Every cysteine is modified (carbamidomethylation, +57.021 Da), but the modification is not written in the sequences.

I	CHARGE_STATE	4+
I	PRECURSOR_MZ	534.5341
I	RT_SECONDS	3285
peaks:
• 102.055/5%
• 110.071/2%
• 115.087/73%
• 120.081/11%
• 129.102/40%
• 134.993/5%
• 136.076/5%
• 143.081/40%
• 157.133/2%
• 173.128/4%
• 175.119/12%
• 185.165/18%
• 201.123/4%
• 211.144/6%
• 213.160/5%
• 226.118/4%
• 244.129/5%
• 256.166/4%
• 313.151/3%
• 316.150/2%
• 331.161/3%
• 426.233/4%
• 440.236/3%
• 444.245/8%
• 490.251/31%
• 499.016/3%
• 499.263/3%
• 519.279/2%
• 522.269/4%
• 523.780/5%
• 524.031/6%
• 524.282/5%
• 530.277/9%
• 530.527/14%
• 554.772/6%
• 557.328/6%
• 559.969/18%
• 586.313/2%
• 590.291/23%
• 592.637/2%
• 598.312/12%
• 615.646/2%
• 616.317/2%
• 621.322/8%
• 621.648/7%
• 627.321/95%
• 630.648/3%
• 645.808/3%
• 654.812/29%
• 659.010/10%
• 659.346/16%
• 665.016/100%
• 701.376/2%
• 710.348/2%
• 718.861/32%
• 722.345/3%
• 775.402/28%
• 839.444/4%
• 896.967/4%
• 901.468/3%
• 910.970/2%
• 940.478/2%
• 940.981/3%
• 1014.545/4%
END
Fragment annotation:
102.06 imm(E)
115.09 a1+
120.08 imm(F)
143.08 b1+
173.13 int LS-CO
175.12 y1+
201.12 int LS
244.13 int DK
256.17 b2+
313.15 int SDK-H2O
316.15 int LSD
331.16 int SDK
444.25 int LSDK
490.25 y8++
499.02 y17++++
499.26 y17++++ isotope
522.27 y4+
530.28 parent-NH3++++
530.53 parent-NH3++++ isotope
554.77 y9++
559.97 y14+++
586.31 b5+
590.29 y10++
598.31 y15+++
627.32 y16+++
645.81 y11-H2O++
654.81 y11++
665.02 y17+++
710.35 y12-NH3++
718.86 y12++
722.35 y6+
775.40 y13++
839.44 y14++
896.97 y15++
940.48 y16++
940.98 y16++ isotope
Matches:
- [Carbamyl]-VLSDKLKEAETRAEFAER [99%]
PTMs: carbamylation on the N-terminus
Monoisotopic mass: 2134.1018 Da
Precursor mass error: +2.5 ppm
Share of listed intensity explained: 77%
Bond coverage: 13 of 17
From protein: Tropomyosin alpha-1 chain (TPM1, P09493)
Organism: Homo sapiens
Precursor neutral mass: 2134.107 Da

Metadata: The sample originates from Homo sapiens. Sample details: run type: fraction series; material: ureter tissue; clinical group: healthy; extract: whole tissue protein extract, OFFGel isoelectric focusing prefractionation, tryptic digest; method: Q Exactive, 120 min reversed-phase gradient, DDA; fraction: OFFGel fraction 2. Proteolysis: trypsin. Fragmented using HCD.